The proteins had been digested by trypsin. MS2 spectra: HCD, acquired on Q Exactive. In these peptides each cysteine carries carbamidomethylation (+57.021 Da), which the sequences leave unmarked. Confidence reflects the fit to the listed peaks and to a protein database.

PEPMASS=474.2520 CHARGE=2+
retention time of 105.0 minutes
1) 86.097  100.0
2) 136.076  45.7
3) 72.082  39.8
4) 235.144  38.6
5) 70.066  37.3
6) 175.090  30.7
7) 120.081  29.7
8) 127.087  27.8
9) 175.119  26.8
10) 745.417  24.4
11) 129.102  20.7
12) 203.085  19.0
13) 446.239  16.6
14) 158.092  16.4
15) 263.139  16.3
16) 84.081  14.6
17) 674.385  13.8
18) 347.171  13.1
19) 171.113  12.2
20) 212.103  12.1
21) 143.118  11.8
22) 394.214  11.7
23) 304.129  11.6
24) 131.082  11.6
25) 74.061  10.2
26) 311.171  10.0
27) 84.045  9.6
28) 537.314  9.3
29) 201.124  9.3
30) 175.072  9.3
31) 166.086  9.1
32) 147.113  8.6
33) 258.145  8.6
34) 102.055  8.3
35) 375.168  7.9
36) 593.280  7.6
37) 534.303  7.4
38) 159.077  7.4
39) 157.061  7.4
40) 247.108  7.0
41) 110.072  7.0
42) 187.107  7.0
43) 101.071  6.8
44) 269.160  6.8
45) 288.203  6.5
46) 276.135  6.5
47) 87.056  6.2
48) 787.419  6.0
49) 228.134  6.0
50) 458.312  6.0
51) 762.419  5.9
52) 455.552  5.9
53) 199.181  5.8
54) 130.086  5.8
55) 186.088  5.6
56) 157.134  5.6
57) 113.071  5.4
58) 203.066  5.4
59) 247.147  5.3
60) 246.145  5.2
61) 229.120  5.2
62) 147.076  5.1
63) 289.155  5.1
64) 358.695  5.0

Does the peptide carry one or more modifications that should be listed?
No, nothing to report.

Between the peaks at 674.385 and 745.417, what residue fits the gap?
Here the gap is 71.032, a match for alanine (A) with its residue mass of 71.037.

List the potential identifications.
1. AMASELLGR (prob. 0.95)

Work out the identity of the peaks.
84.05	imm E-H2O
86.10	imm L/I
102.06	imm E
158.09	y1-NH3
175.09	a2
175.12	y1
203.09	b2
458.31	y4
674.39	y6
745.42	y7